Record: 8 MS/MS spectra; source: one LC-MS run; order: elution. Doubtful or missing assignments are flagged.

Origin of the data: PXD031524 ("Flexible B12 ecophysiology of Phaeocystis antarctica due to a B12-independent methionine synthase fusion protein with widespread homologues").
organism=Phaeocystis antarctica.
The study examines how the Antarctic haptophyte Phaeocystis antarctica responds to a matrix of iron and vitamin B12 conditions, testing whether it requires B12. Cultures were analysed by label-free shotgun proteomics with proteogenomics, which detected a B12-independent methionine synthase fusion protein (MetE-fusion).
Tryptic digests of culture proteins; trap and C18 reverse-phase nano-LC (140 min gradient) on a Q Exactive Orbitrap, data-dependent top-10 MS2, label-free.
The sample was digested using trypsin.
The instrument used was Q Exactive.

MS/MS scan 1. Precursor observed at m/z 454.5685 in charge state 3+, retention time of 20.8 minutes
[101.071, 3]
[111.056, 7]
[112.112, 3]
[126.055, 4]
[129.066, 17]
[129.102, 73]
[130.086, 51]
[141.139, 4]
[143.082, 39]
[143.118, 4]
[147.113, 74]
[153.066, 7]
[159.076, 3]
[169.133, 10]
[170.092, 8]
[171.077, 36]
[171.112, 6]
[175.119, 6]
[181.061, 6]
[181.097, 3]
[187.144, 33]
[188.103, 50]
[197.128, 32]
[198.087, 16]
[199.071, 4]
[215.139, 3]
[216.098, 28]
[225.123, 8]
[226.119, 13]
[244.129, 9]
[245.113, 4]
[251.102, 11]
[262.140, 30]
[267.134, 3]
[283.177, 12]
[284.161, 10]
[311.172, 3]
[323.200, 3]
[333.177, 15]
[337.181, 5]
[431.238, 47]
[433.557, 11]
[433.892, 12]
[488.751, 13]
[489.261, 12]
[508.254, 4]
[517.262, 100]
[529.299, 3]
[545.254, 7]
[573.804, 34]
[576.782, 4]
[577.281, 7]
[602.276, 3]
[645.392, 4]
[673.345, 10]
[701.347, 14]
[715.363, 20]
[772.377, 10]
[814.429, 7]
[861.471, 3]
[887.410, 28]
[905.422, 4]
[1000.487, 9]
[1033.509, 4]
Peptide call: NTLGDSEK[+28.0313]GVADK (strong, 90%)
Error: +0.2 ppm | Intensity explained: 63% | Residues whose order the peaks leave open: N1-T2, S6-E7, K8-V10
What each peak is:
[101.071, 3] (n/a)
[111.056, 7] (n/a)
[112.112, 3] (n/a)
[126.055, 4] (n/a)
[129.066, 17] (n/a)
[129.102, 73] (y1-H2O)
[130.086, 51] (y1-NH3)
[141.139, 4] (n/a)
[143.082, 39] (n/a)
[143.118, 4] (internal LG-CO)
[147.113, 74] (y1)
[153.066, 7] (n/a)
[159.076, 3] (n/a)
[169.133, 10] (n/a)
[170.092, 8] (n/a)
[171.077, 36] (n/a)
[171.112, 6] (internal LG)
[175.119, 6] (n/a)
[181.061, 6] (n/a)
[181.097, 3] (n/a)
[187.144, 33] (internal TL-CO)
[188.103, 50] (a2)
[197.128, 32] (internal TL-H2O)
[198.087, 16] (b2-H2O)
[199.071, 4] (b2-NH3)
[215.139, 3] (internal TL)
[216.098, 28] (b2)
[225.123, 8] (n/a)
[226.119, 13] (n/a)
[244.129, 9] (y2-H2O)
[245.113, 4] (y2-NH3)
[251.102, 11] (n/a)
[262.140, 30] (y2)
[267.134, 3] (n/a)
[283.177, 12] (n/a)
[284.161, 10] (n/a)
[311.172, 3] (b3-H2O)
[323.200, 3] (y6++)
[333.177, 15] (y3)
[337.181, 5] (n/a)
[431.238, 47] (y8++)
[433.557, 11] (n/a)
[433.892, 12] (n/a)
[488.751, 13] (y9++)
[489.261, 12] (n/a)
[508.254, 4] (y10-H2O++)
[517.262, 100] (y10++)
[529.299, 3] (n/a)
[545.254, 7] (n/a)
[573.804, 34] (y11++)
[576.782, 4] (n/a)
[577.281, 7] (n/a)
[602.276, 3] (n/a)
[645.392, 4] (y6)
[673.345, 10] (n/a)
[701.347, 14] (n/a)
[715.363, 20] (n/a)
[772.377, 10] (n/a)
[814.429, 7] (n/a)
[861.471, 3] (y8)
[887.410, 28] (n/a)
[905.422, 4] (n/a)
[1000.487, 9] (n/a)
[1033.509, 4] (y10)

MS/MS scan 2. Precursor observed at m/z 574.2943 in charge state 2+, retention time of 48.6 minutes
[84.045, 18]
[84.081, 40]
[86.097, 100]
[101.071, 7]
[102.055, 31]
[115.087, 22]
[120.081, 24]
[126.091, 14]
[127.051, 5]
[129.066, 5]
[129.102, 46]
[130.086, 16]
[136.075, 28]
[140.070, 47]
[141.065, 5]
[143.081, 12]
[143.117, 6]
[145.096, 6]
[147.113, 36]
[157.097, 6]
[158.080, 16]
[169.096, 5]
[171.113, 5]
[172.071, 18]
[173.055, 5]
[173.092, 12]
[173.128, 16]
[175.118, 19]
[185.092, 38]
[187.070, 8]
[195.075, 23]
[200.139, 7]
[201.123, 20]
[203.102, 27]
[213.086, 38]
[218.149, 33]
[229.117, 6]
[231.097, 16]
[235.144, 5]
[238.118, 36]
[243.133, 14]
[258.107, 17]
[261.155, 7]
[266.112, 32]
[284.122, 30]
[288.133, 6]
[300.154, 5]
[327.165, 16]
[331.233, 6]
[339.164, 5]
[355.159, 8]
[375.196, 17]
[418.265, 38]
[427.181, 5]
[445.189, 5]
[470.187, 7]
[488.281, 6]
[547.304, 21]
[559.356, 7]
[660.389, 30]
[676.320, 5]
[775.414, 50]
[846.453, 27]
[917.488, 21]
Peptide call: ETAADLESLAK (very strong, 99%)
Error: -2.4 ppm | Intensity explained: 64% | Residues whose order the peaks leave open: E1-T2
What each peak is:
[84.045, 18] (imm. E-H2O)
[84.081, 40] (imm. K-NH3)
[86.097, 100] (imm. L/I)
[101.071, 7] (n/a)
[102.055, 31] (a1)
[115.087, 22] (internal AA-CO)
[120.081, 24] (n/a)
[126.091, 14] (n/a)
[127.051, 5] (n/a)
[129.066, 5] (n/a)
[129.102, 46] (y1-H2O)
[130.086, 16] (y1-NH3)
[136.075, 28] (n/a)
[140.070, 47] (n/a)
[141.065, 5] (n/a)
[143.081, 12] (internal AA)
[143.117, 6] (n/a)
[145.096, 6] (internal TA-CO)
[147.113, 36] (y1)
[157.097, 6] (n/a)
[158.080, 16] (n/a)
[169.096, 5] (n/a)
[171.113, 5] (n/a)
[172.071, 18] (n/a)
[173.055, 5] (n/a)
[173.092, 12] (internal TA)
[173.128, 16] (n/a)
[175.118, 19] (n/a)
[185.092, 38] (n/a)
[187.070, 8] (internal AD)
[195.075, 23] (n/a)
[200.139, 7] (y2-H2O)
[201.123, 20] (y2-NH3)
[203.102, 27] (a2)
[213.086, 38] (b2-H2O)
[218.149, 33] (y2)
[229.117, 6] (internal DL)
[231.097, 16] (b2)
[235.144, 5] (n/a)
[238.118, 36] (n/a)
[243.133, 14] (internal LE)
[258.107, 17] (internal AAD)
[261.155, 7] (n/a)
[266.112, 32] (n/a)
[284.122, 30] (b3-H2O)
[288.133, 6] (n/a)
[300.154, 5] (internal ADL)
[327.165, 16] (n/a)
[331.233, 6] (y3)
[339.164, 5] (n/a)
[355.159, 8] (b4-H2O)
[375.196, 17] (n/a)
[418.265, 38] (y4)
[427.181, 5] (n/a)
[445.189, 5] (internal DLES)
[470.187, 7] (b5-H2O)
[488.281, 6] (n/a)
[547.304, 21] (y5)
[559.356, 7] (n/a)
[660.389, 30] (y6)
[676.320, 5] (n/a)
[775.414, 50] (y7)
[846.453, 27] (y8)
[917.488, 21] (y9)

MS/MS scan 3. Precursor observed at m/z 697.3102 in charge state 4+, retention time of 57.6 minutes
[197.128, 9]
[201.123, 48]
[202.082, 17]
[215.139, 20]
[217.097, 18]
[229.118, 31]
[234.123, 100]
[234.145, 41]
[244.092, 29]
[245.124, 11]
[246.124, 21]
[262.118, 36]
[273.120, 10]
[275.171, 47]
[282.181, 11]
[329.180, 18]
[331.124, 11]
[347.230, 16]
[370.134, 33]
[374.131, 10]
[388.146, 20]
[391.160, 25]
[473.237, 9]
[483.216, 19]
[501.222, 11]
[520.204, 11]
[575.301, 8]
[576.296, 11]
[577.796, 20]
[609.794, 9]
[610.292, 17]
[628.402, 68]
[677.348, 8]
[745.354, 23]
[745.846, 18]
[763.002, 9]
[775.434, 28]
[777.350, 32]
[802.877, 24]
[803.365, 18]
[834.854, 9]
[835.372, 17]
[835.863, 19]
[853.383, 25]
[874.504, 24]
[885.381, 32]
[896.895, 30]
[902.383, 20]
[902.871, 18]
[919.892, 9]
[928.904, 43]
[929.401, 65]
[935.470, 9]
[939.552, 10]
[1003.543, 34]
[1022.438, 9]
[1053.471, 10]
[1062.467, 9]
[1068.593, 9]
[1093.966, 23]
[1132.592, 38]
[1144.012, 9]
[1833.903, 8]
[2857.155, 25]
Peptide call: GSGADIVGSWSTDGYDHM[+15.9949]ESK[+14.0157]SVDGAK (very weak, 20%) / GSGADIVGSWSTDGYDHM[+15.9949]E[+14.0157]SKSVDGAK (very weak, 15%) / something else (moderate, 65%)
What each peak is, assuming the first:
[197.128, 9] (n/a)
[201.123, 48] (y2-NH3)
[202.082, 17] (b3)
[215.139, 20] (n/a)
[217.097, 18] (n/a)
[229.118, 31] (n/a)
[234.123, 100] (n/a)
[234.145, 41] (n/a)
[244.092, 29] (internal GAD)
[245.124, 11] (a4)
[246.124, 21] (n/a)
[262.118, 36] (n/a)
[273.120, 10] (b4)
[275.171, 47] (y3)
[282.181, 11] (n/a)
[329.180, 18] (n/a)
[331.124, 11] (internal SGAD)
[347.230, 16] (n/a)
[370.134, 33] (b5-H2O)
[374.131, 10] (n/a)
[388.146, 20] (b5)
[391.160, 25] (n/a)
[473.237, 9] (a6)
[483.216, 19] (b6-H2O)
[501.222, 11] (b6)
[520.204, 11] (n/a)
[575.301, 8] (n/a)
[576.296, 11] (y6)
[577.796, 20] (y11-CH4SO++)
[609.794, 9] (y11++)
[610.292, 17] (n/a)
[628.402, 68] (n/a)
[677.348, 8] (n/a)
[745.354, 23] (n/a)
[745.846, 18] (n/a)
[763.002, 9] (n/a)
[775.434, 28] (n/a)
[777.350, 32] (y14++)
[802.877, 24] (n/a)
[803.365, 18] (n/a)
[834.854, 9] (y15++)
[835.372, 17] (n/a)
[835.863, 19] (n/a)
[853.383, 25] (y16-CH4SO++)
[874.504, 24] (n/a)
[885.381, 32] (y16++)
[896.895, 30] (y17-CH4SO++)
[902.383, 20] (n/a)
[902.871, 18] (n/a)
[919.892, 9] (y17-H2O++)
[928.904, 43] (y17++)
[929.401, 65] (y17++ isotope)
[935.470, 9] (n/a)
[939.552, 10] (n/a)
[1003.543, 34] (n/a)
[1022.438, 9] (n/a)
[1053.471, 10] (n/a)
[1062.467, 9] (n/a)
[1068.593, 9] (n/a)
[1093.966, 23] (y20++)
[1132.592, 38] (n/a)
[1144.012, 9] (n/a)
[1833.903, 8] (n/a)
[2857.155, 25] (n/a)

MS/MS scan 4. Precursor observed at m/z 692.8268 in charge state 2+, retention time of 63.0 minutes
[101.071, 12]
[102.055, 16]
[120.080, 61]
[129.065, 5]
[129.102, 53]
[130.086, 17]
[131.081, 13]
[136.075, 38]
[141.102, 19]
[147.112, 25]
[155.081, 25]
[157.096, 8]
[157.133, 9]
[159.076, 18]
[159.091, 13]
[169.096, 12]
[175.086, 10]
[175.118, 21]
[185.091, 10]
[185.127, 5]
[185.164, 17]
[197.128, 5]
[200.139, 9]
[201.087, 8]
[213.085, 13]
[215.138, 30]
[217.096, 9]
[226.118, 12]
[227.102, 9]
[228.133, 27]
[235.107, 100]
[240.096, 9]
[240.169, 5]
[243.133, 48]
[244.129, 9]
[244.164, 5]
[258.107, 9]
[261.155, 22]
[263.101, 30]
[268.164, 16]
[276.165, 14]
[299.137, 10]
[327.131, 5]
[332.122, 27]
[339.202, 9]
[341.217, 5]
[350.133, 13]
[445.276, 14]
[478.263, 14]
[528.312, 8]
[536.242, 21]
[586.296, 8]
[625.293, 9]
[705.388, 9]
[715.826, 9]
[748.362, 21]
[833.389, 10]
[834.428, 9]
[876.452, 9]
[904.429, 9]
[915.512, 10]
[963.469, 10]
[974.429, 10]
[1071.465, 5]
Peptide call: DFSAEELM[+15.9949]ALNK isolated at M+1 (very strong, 99%)
Intensity explained: 40% | Residues whose order the peaks leave open: D1-F2, L7-M8, A9-L10
What each peak is:
[101.071, 12] (n/a)
[102.055, 16] (imm. E)
[120.080, 61] (imm. F)
[129.065, 5] (n/a)
[129.102, 53] (y1-H2O)
[130.086, 17] (y1-NH3)
[131.081, 13] (n/a)
[136.075, 38] (n/a)
[141.102, 19] (n/a)
[147.112, 25] (y1)
[155.081, 25] (n/a)
[157.096, 8] (n/a)
[157.133, 9] (n/a)
[159.076, 18] (n/a)
[159.091, 13] (n/a)
[169.096, 12] (n/a)
[175.086, 10] (n/a)
[175.118, 21] (n/a)
[185.091, 10] (n/a)
[185.127, 5] (n/a)
[185.164, 17] (n/a)
[197.128, 5] (n/a)
[200.139, 9] (n/a)
[201.087, 8] (n/a)
[213.085, 13] (n/a)
[215.138, 30] (n/a)
[217.096, 9] (n/a)
[226.118, 12] (n/a)
[227.102, 9] (n/a)
[228.133, 27] (n/a)
[235.107, 100] (a2)
[240.096, 9] (n/a)
[240.169, 5] (n/a)
[243.133, 48] (n/a)
[244.129, 9] (y2-NH3)
[244.164, 5] (n/a)
[258.107, 9] (n/a)
[261.155, 22] (y2)
[263.101, 30] (b2)
[268.164, 16] (n/a)
[276.165, 14] (n/a)
[299.137, 10] (n/a)
[327.131, 5] (n/a)
[332.122, 27] (b3-H2O)
[339.202, 9] (n/a)
[341.217, 5] (n/a)
[350.133, 13] (b3)
[445.276, 14] (y4)
[478.263, 14] (n/a)
[528.312, 8] (y5-CH4SO)
[536.242, 21] (n/a)
[586.296, 8] (n/a)
[625.293, 9] (n/a)
[705.388, 9] (y6)
[715.826, 9] (n/a)
[748.362, 21] (n/a)
[833.389, 10] (n/a)
[834.428, 9] (y7)
[876.452, 9] (n/a)
[904.429, 9] (n/a)
[915.512, 10] (n/a)
[963.469, 10] (y8)
[974.429, 10] (n/a)
[1071.465, 5] (n/a)

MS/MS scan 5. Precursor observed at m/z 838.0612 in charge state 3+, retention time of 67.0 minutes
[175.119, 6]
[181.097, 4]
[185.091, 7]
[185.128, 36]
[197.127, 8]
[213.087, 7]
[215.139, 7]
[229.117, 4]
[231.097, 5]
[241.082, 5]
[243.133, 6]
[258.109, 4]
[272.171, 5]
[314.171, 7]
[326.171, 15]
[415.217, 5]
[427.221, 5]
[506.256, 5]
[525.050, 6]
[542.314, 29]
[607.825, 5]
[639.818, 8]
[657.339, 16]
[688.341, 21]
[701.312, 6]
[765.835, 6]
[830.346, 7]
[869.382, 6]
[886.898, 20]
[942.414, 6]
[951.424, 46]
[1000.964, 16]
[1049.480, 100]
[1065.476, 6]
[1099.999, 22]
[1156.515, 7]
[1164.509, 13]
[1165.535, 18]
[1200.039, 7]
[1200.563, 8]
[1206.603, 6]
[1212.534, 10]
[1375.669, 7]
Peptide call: LAETPVELEEEEEEVD[+14.0157]DNRPR (very weak, 20%) / LAETPVELEEE[+14.0157]EEEVDDNRPR (very weak, 15%) / LAETPVELEEEE[+14.0157]EEVDDNRPR (very weak, 15%) / LAETPVELEEEEE[+14.0157]EVDDNRPR (very weak, 15%) / something else (very weak, 35%)
What each peak is, assuming the first:
[175.119, 6] (y1)
[181.097, 4] (n/a)
[185.091, 7] (n/a)
[185.128, 36] (b2)
[197.127, 8] (internal PV)
[213.087, 7] (internal ET-H2O)
[215.139, 7] (internal EL-CO)
[229.117, 4] (internal VE)
[231.097, 5] (internal ET)
[241.082, 5] (n/a)
[243.133, 6] (internal EL)
[258.109, 4] (n/a)
[272.171, 5] (y2)
[314.171, 7] (b3)
[326.171, 15] (internal PVE)
[415.217, 5] (b4)
[427.221, 5] (internal ETPV)
[506.256, 5] (n/a)
[525.050, 6] (n/a)
[542.314, 29] (y4)
[607.825, 5] (n/a)
[639.818, 8] (n/a)
[657.339, 16] (y5)
[688.341, 21] (n/a)
[701.312, 6] (y11++)
[765.835, 6] (y12++)
[830.346, 7] (y13++)
[869.382, 6] (n/a)
[886.898, 20] (y14++)
[942.414, 6] (y15-H2O++)
[951.424, 46] (y15++)
[1000.964, 16] (y16++)
[1049.480, 100] (y17++)
[1065.476, 6] (n/a)
[1099.999, 22] (y18++)
[1156.515, 7] (n/a)
[1164.509, 13] (y19++)
[1165.535, 18] (n/a)
[1200.039, 7] (y20++)
[1200.563, 8] (n/a)
[1206.603, 6] (n/a)
[1212.534, 10] (n/a)
[1375.669, 7] (n/a)

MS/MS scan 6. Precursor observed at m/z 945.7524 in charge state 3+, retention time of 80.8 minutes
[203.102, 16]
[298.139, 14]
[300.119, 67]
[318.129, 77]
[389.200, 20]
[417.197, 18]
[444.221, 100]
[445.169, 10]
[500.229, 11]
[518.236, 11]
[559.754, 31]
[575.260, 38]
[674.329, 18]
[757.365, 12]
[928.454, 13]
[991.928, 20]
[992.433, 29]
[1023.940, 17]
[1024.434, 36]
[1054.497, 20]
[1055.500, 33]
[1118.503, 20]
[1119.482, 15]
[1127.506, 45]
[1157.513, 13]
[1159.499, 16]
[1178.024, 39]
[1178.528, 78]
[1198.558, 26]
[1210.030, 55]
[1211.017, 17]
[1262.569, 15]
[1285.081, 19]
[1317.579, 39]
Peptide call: TTDVTGTIVQFTGDDGSPAEM[+15.9949]VMPGDR + a sodium ion in place of a proton (+21.982 Da) (site open) (weak, 40%) / something else (weak, 60%)
What each peak is:
[203.102, 16] (b2)
[298.139, 14] (internal PAE)
[300.119, 67] (b3-H2O)
[318.129, 77] (b3)
[389.200, 20] (a4)
[417.197, 18] (b4)
[444.221, 100] (y4)
[445.169, 10] (n/a)
[500.229, 11] (b5-H2O)
[518.236, 11] (b5)
[559.754, 31] (y10++)
[575.260, 38] (b6)
[674.329, 18] (y6)
[757.365, 12] (y7-CH4SO)
[928.454, 13] (n/a)
[991.928, 20] (y19-CH4SO++)
[992.433, 29] (y19-CH4SO++ isotope)
[1023.940, 17] (y19++)
[1024.434, 36] (y19++ isotope)
[1054.497, 20] (y10-CH4SO)
[1055.500, 33] (n/a)
[1118.503, 20] (y10)
[1119.482, 15] (n/a)
[1127.506, 45] (y22-CH4SO++)
[1157.513, 13] (n/a)
[1159.499, 16] (y22++)
[1178.024, 39] (y23-CH4SO++)
[1178.528, 78] (y23-CH4SO++ isotope)
[1198.558, 26] (y12-CH4SO)
[1210.030, 55] (y23++)
[1211.017, 17] (n/a)
[1262.569, 15] (y12)
[1285.081, 19] (n/a)
[1317.579, 39] (n/a)

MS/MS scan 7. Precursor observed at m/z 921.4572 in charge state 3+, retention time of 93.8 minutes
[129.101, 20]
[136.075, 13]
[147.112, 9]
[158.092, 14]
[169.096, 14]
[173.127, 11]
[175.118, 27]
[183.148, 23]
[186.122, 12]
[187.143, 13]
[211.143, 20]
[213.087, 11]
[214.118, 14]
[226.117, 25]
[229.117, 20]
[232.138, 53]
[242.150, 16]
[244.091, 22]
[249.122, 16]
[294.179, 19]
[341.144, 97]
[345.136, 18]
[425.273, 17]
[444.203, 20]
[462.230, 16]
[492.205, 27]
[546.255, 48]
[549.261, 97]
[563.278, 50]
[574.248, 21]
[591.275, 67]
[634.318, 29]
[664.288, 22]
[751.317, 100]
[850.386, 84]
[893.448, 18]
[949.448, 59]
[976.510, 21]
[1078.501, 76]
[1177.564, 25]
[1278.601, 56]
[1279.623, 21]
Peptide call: FTENVPGADPLTLQTVEVVSDSTEGR isolated at M+1 (very strong, 99%)
Intensity explained: 81% | Residues whose order the peaks leave open: F1-T2, E3-N4, P6-Q14, T23-E24
What each peak is:
[129.101, 20] (n/a)
[136.075, 13] (n/a)
[147.112, 9] (n/a)
[158.092, 14] (y1-NH3)
[169.096, 14] (n/a)
[173.127, 11] (n/a)
[175.118, 27] (y1)
[183.148, 23] (internal PL-CO)
[186.122, 12] (internal NV-CO)
[187.143, 13] (n/a)
[211.143, 20] (internal PL)
[213.087, 11] (internal DP)
[214.118, 14] (internal NV)
[226.117, 25] (internal PGA)
[229.117, 20] (internal VE)
[232.138, 53] (y2)
[242.150, 16] (internal LQ)
[244.091, 22] (internal EN)
[249.122, 16] (b2)
[294.179, 19] (n/a)
[341.144, 97] (internal PGAD)
[345.136, 18] (internal TEN)
[425.273, 17] (internal PLTL)
[444.203, 20] (n/a)
[462.230, 16] (y4)
[492.205, 27] (b4)
[546.255, 48] (n/a)
[549.261, 97] (y5)
[563.278, 50] (a5)
[574.248, 21] (b5-NH3)
[591.275, 67] (b5)
[634.318, 29] (n/a)
[664.288, 22] (y6)
[751.317, 100] (y7)
[850.386, 84] (y8)
[893.448, 18] (n/a)
[949.448, 59] (y9)
[976.510, 21] (n/a)
[1078.501, 76] (y10)
[1177.564, 25] (y11)
[1278.601, 56] (y12)
[1279.623, 21] (n/a)

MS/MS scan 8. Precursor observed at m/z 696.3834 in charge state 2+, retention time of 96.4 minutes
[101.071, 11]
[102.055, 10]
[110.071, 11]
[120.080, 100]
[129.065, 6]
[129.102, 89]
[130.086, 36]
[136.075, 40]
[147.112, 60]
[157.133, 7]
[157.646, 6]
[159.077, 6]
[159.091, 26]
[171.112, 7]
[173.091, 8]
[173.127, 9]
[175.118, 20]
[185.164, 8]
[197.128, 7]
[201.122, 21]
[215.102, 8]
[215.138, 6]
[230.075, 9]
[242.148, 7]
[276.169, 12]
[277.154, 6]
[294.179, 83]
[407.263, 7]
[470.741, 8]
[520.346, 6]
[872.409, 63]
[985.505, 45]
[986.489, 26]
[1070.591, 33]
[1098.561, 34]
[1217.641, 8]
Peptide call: GEDK[+42.0470]WVDLIFK (very weak, 35%) / something else (moderate, 65%)
What each peak is:
[101.071, 11] (n/a)
[102.055, 10] (imm. E)
[110.071, 11] (n/a)
[120.080, 100] (imm. F)
[129.065, 6] (n/a)
[129.102, 89] (y1-H2O)
[130.086, 36] (y1-NH3)
[136.075, 40] (n/a)
[147.112, 60] (y1)
[157.133, 7] (n/a)
[157.646, 6] (n/a)
[159.077, 6] (a2)
[159.091, 26] (imm. W)
[171.112, 7] (n/a)
[173.091, 8] (n/a)
[173.127, 9] (n/a)
[175.118, 20] (n/a)
[185.164, 8] (n/a)
[197.128, 7] (n/a)
[201.122, 21] (n/a)
[215.102, 8] (internal VD)
[215.138, 6] (n/a)
[230.075, 9] (n/a)
[242.148, 7] (n/a)
[276.169, 12] (y2-H2O)
[277.154, 6] (y2-NH3)
[294.179, 83] (y2)
[407.263, 7] (y3)
[470.741, 8] (n/a)
[520.346, 6] (y4)
[872.409, 63] (b7)
[985.505, 45] (n/a)
[986.489, 26] (n/a)
[1070.591, 33] (n/a)
[1098.561, 34] (n/a)
[1217.641, 8] (n/a)